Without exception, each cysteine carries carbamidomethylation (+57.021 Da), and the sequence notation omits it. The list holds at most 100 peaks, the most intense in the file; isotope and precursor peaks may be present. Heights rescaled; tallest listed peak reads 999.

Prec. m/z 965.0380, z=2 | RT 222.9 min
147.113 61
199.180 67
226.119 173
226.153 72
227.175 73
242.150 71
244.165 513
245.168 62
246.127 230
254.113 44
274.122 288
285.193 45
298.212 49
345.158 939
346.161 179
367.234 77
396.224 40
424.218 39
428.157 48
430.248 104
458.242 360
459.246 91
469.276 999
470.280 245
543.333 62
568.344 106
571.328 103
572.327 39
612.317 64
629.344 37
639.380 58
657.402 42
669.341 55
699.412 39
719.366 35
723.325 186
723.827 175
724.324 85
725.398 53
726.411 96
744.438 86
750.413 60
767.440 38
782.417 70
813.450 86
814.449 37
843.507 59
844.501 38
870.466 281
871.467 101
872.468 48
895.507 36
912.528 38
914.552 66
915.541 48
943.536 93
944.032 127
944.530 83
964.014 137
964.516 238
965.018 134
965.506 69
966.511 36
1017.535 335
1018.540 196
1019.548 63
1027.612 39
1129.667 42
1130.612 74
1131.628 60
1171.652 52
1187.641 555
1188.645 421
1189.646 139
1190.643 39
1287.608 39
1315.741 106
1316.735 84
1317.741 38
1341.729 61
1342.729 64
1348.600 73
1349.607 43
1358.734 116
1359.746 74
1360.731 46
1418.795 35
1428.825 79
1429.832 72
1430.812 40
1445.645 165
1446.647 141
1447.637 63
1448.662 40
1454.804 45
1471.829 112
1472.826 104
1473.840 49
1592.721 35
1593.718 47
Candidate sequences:
#1 CLAILK(carb)GIFGSSAVPQPK, 0.99
Theoretical neutral mass: 1928.0554 Da
Mass error: +3.2 ppm
Bond coverage: 15 of 17
Source protein: Lysine-specific histone demethylase 1A (KDM1A, O60341)
Residues: 727-744
Organism: Homo sapiens
Residues the ladder does not order: C1-L2, P15-Q16
Annotated peaks:
ion	m/z
y4	469.276
b3	345.158
y12	1187.641
y2	244.165
y12 isotope	1188.645
b4	458.242
y10	1017.535
b2	274.122
y9	870.466
y4 isotope	470.280
a2	246.127
y10 isotope	1018.540
b3 isotope	346.161
int PQ	226.119
y12 2nd isotope	1189.646
y13	1358.734
y14	1471.829
y5	568.344
y14 isotope	1472.826
a4	430.248
b5	571.328
y9 isotope	871.467
y7	726.411
b4 isotope	459.246
y8	813.450
y13 isotope	1359.746
y11	1130.612
int IL	227.175
y2-H2O	226.153
b7-NH3	782.417
int IL-CO	199.180
y10 2nd isotope	1019.548
y2 isotope	245.168
a5	543.333
y1	147.113
y6	639.380
b6-NH3	725.398
y14 2nd isotope	1473.840
int LAI	298.212
y9 2nd isotope	872.468
int LK(carb)	285.193
y14-NH3	1454.804
int AVPQ	396.224
b5 isotope	572.327
y12 3rd isotope	1190.643
b8	912.528
y8 isotope	814.449
b8-NH3	895.507

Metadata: The sample material stems from Homo sapiens. Sample details: strain: LoVo. The digesting enzyme was trypsin. Precursors were fragmented using HCD.